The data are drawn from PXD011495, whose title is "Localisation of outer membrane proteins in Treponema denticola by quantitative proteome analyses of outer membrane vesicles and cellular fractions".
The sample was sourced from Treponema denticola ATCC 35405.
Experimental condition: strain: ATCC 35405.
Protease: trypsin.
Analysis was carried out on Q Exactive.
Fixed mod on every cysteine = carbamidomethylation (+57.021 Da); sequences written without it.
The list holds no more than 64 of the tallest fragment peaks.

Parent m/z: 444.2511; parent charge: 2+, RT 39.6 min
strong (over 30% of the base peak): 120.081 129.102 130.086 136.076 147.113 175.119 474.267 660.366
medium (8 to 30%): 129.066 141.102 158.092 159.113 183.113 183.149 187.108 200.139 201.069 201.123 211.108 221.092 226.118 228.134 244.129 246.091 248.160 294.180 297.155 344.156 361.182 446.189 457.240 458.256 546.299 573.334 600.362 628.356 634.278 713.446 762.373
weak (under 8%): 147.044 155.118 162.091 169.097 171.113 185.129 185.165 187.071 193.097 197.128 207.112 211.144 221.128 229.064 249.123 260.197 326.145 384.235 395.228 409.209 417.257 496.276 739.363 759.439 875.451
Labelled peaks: 175.12 [y(1)+ +R]; 361.18 [y(3)+ +GE]; 474.27 [y(4)+ +L]; 573.33 [y(5)+ +V]; 660.37 [y(6)+ +S]; 759.44 [y(7)+ +V]; 129.07 [b(2)+ +GA]; 228.13 [b(3)+ +V]; 158.09 [y(1)-NH3+]; 344.16 [y(3)-NH3+]; 457.24 [y(4)-NH3+]; 297.16 [b(4)-H2O+]; 200.14 [a(3)+]
Possible sequences:
  GAVSVLGER (confidence 99%)
Modifications: none | Chemical formula: C37H66N12O13 | Share of listed intensity explained: 25% | Bonds covered: 6 of 8 | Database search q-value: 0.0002 | From protein: biotin carboxylase (accC, Q73Q53) | Residues whose order the peaks leave open: G1-A2, G7-E8